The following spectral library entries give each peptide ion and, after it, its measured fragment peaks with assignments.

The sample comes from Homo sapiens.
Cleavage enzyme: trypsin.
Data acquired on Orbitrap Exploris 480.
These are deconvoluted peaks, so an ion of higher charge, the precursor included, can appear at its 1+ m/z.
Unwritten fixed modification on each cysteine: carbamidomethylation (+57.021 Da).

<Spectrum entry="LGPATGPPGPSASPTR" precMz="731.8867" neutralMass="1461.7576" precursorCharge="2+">
<msms>
  <Peak productMz="110.0711" intensity="16"/>
  <Peak productMz="115.0868" intensity="15"/>
  <Peak productMz="129.1023" intensity="22"/>
  <Peak productMz="136.0764" intensity="15"/>
  <Peak productMz="141.1022" intensity="18" ion="internal PA-28"/>
  <Peak productMz="155.0814" intensity="22" ion="internal GP"/>
  <Peak productMz="169.0982" intensity="44" ion="internal PA"/>
  <Peak productMz="169.5542" intensity="14"/>
  <Peak productMz="175.1193" intensity="33" ion="y(1)"/>
  <Peak productMz="178.0536" intensity="47"/>
  <Peak productMz="210.0261" intensity="50"/>
  <Peak productMz="212.1023" intensity="15"/>
  <Peak productMz="226.1188" intensity="50" ion="internal GPA"/>
  <Peak productMz="226.6924" intensity="39"/>
  <Peak productMz="242.7696" intensity="15"/>
  <Peak productMz="248.1652" intensity="14"/>
  <Peak productMz="252.1349" intensity="48" ion="internal GPP"/>
  <Peak productMz="256.5933" intensity="14"/>
  <Peak productMz="268.1657" intensity="64" ion="b(3)"/>
  <Peak productMz="270.1448" intensity="30" ion="internal PAT"/>
  <Peak productMz="309.1560" intensity="53" ion="internal GPPG"/>
  <Peak productMz="311.2084" intensity="37" ion="a(4)"/>
  <Peak productMz="327.1643" intensity="43" ion="internal GPAT"/>
  <Peak productMz="339.2018" intensity="49" ion="b(4)"/>
  <Peak productMz="373.2166" intensity="19" ion="y(3)"/>
  <Peak productMz="374.8035" intensity="14"/>
  <Peak productMz="412.2535" intensity="19" ion="a(5)"/>
  <Peak productMz="422.2398" intensity="82" ion="b(5)-18"/>
  <Peak productMz="440.2516" intensity="43" ion="b(5)"/>
  <Peak productMz="460.2558" intensity="32" ion="y(4)"/>
  <Peak productMz="469.2818" intensity="22"/>
  <Peak productMz="479.2621" intensity="86" ion="b(6)-18"/>
  <Peak productMz="497.2685" intensity="43" ion="b(6)"/>
  <Peak productMz="512.2628" intensity="40" ion="y(11)^2"/>
  <Peak productMz="528.7427" intensity="31"/>
  <Peak productMz="555.2718" intensity="17"/>
  <Peak productMz="562.7977" intensity="16"/>
  <Peak productMz="563.2896" intensity="17"/>
  <Peak productMz="637.8301" intensity="94" ion="y(14)-18^2"/>
  <Peak productMz="638.3236" intensity="72" ion="y(14)-17^2"/>
  <Peak productMz="660.3393" intensity="24"/>
  <Peak productMz="683.3198" intensity="24"/>
  <Peak productMz="688.3595" intensity="34"/>
  <Peak productMz="700.8688" intensity="26"/>
  <Peak productMz="701.3306" intensity="38"/>
  <Peak productMz="713.8873" intensity="33"/>
  <Peak productMz="714.3672" intensity="33"/>
  <Peak productMz="715.3743" intensity="78" ion="y(7)"/>
  <Peak productMz="734.3505" intensity="25"/>
  <Peak productMz="772.3962" intensity="40" ion="y(8)"/>
  <Peak productMz="869.4499" intensity="168" ion="y(9)"/>
  <Peak productMz="966.4994" intensity="999" ion="y(10)"/>
  <Peak productMz="1023.5211" intensity="648" ion="y(11)"/>
  <Peak productMz="1056.4692" intensity="67"/>
  <Peak productMz="1124.5677" intensity="327" ion="y(12)"/>
  <Peak productMz="1195.6089" intensity="69" ion="y(13)"/>
  <Peak productMz="1210.5393" intensity="60"/>
  <Peak productMz="1267.5732" intensity="37"/>
  <Peak productMz="1292.6592" intensity="525" ion="y(14)"/>
  <Peak productMz="1349.6820" intensity="178" ion="y(15)"/>
  <Peak productMz="1413.6233" intensity="17"/>
  <Peak productMz="1444.7494" intensity="115"/>
</msms>
</Spectrum>
Confidence: 99%

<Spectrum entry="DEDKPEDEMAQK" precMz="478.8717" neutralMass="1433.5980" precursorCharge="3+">
<msms>
  <Peak productMz="110.0713" intensity="507"/>
  <Peak productMz="115.0867" intensity="123"/>
  <Peak productMz="120.0806" intensity="208"/>
  <Peak productMz="129.0657" intensity="150"/>
  <Peak productMz="129.1022" intensity="863" ion="y(1)-18"/>
  <Peak productMz="130.0864" intensity="194" ion="y(1)-17"/>
  <Peak productMz="133.0431" intensity="176"/>
  <Peak productMz="136.0755" intensity="931"/>
  <Peak productMz="143.1179" intensity="117"/>
  <Peak productMz="147.0768" intensity="105"/>
  <Peak productMz="147.1127" intensity="370" ion="y(1)"/>
  <Peak productMz="155.0815" intensity="221"/>
  <Peak productMz="160.0429" intensity="170"/>
  <Peak productMz="171.1121" intensity="145"/>
  <Peak productMz="172.1080" intensity="106"/>
  <Peak productMz="173.1289" intensity="114"/>
  <Peak productMz="175.1192" intensity="195"/>
  <Peak productMz="178.0533" intensity="211"/>
  <Peak productMz="181.0609" intensity="177"/>
  <Peak productMz="199.0714" intensity="123"/>
  <Peak productMz="200.1024" intensity="235"/>
  <Peak productMz="201.1232" intensity="93"/>
  <Peak productMz="217.0814" intensity="435" ion="a(2)"/>
  <Peak productMz="226.1190" intensity="297"/>
  <Peak productMz="226.7053" intensity="145"/>
  <Peak productMz="245.0771" intensity="181" ion="b(2)"/>
  <Peak productMz="249.1593" intensity="481"/>
  <Peak productMz="250.0203" intensity="161"/>
  <Peak productMz="251.0511" intensity="161"/>
  <Peak productMz="258.1444" intensity="103" ion="y(2)-17"/>
  <Peak productMz="275.1727" intensity="115" ion="y(2)"/>
  <Peak productMz="277.1543" intensity="105"/>
  <Peak productMz="346.2086" intensity="195" ion="y(3)"/>
  <Peak productMz="423.2079" intensity="121"/>
  <Peak productMz="428.2637" intensity="204"/>
  <Peak productMz="477.2472" intensity="213" ion="y(4)"/>
  <Peak productMz="492.8898" intensity="141"/>
  <Peak productMz="508.2191" intensity="95"/>
  <Peak productMz="538.2617" intensity="112" ion="y(9)^2"/>
  <Peak productMz="539.3310" intensity="289"/>
  <Peak productMz="557.3051" intensity="109"/>
  <Peak productMz="585.2882" intensity="162"/>
  <Peak productMz="588.2968" intensity="416"/>
  <Peak productMz="606.2900" intensity="127" ion="y(5)"/>
  <Peak productMz="621.2933" intensity="102"/>
  <Peak productMz="647.2838" intensity="169"/>
  <Peak productMz="679.2698" intensity="999"/>
  <Peak productMz="686.3493" intensity="286"/>
  <Peak productMz="692.3342" intensity="301"/>
  <Peak productMz="745.3516" intensity="115"/>
  <Peak productMz="757.3865" intensity="198"/>
  <Peak productMz="788.4080" intensity="263"/>
  <Peak productMz="792.3567" intensity="315"/>
  <Peak productMz="845.4102" intensity="308"/>
  <Peak productMz="850.3716" intensity="122" ion="y(7)"/>
  <Peak productMz="859.4474" intensity="94"/>
  <Peak productMz="895.4545" intensity="132"/>
  <Peak productMz="947.4140" intensity="942" ion="y(8)"/>
  <Peak productMz="957.3823" intensity="578"/>
  <Peak productMz="1190.5306" intensity="397" ion="y(10)"/>
  <Peak productMz="1224.5770" intensity="128"/>
  <Peak productMz="1272.6028" intensity="197"/>
  <Peak productMz="1301.5739" intensity="151" ion="y(11)-18"/>
  <Peak productMz="1476.6609" intensity="125"/>
</msms>
</Spectrum>
Confidence: 99%